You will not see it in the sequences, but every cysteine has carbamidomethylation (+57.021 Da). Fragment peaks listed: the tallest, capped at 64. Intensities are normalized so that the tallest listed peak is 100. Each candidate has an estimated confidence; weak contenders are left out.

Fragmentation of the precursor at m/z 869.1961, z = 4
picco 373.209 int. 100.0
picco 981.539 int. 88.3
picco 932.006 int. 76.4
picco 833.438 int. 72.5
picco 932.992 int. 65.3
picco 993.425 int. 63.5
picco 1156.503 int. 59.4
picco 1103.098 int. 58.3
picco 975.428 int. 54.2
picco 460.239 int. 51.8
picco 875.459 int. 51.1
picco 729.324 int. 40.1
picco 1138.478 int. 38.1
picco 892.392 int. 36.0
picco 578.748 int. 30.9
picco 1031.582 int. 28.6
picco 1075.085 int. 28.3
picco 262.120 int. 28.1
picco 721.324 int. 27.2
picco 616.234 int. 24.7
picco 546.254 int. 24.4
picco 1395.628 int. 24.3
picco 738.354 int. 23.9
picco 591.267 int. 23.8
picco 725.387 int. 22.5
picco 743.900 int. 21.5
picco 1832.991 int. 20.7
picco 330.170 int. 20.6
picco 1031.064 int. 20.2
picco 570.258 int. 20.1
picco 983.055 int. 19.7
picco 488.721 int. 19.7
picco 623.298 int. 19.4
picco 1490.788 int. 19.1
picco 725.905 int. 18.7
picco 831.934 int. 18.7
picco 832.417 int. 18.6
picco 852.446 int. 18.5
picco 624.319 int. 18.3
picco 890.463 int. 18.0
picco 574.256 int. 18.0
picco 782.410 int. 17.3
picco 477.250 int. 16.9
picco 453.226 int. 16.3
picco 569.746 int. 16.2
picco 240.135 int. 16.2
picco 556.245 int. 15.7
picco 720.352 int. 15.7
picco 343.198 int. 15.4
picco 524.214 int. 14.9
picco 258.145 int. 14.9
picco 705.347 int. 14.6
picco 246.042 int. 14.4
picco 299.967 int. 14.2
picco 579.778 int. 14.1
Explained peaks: y3 373.209 | y4 460.239 | y5 623.298 | y7 833.438 | y12^2+ 725.387 | y13^2+ 782.410 | y14^2+ 831.934 | y15^2+ 875.459 | y16^2+ 932.006 | y17^2+ 981.539 | y18^2+ 1031.064 | y20^2+ 1103.098 | b5 616.234 | b6 729.324 | b7 892.392 | b8 993.425 | b9 1156.503 | b9^2+ 578.748 | y2-H2O 258.145 | b8-H2O 975.428 | b9-H2O 1138.478 | b9-H2O^2+ 569.746 | b12-H2O 1395.628 | GSVV internal 343.198
Matches: {"FDHSEIYTYIGSVVISVNPYRSLPIYSPEK": "99%"}
Modifications: none; Precursor mass error: -0.1 ppm; Explained intensity: 61%; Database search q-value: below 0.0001; Source protein: Unconventional myosin-Ib (MYO1B, O43795); Position in protein: 39-68; Measured neutral mass: 3472.755 Da; Order not shown by the fragments: F1-E5, G11-S12, P19-L23, P24-I25, P28-K30

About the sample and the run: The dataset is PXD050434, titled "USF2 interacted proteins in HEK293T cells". The sample under study is from Homo sapiens. Recorded for this sample: strain: HEK293T; material: cells; genotype: overexpression of GFP-USF2; treatment: GFP-Trap pull-down (bait GFP-USF2); extract: GFP-Trap eluate. Proteolysis: trypsin. Fragment spectra were generated by HCD and measured on Orbitrap Exploris 240.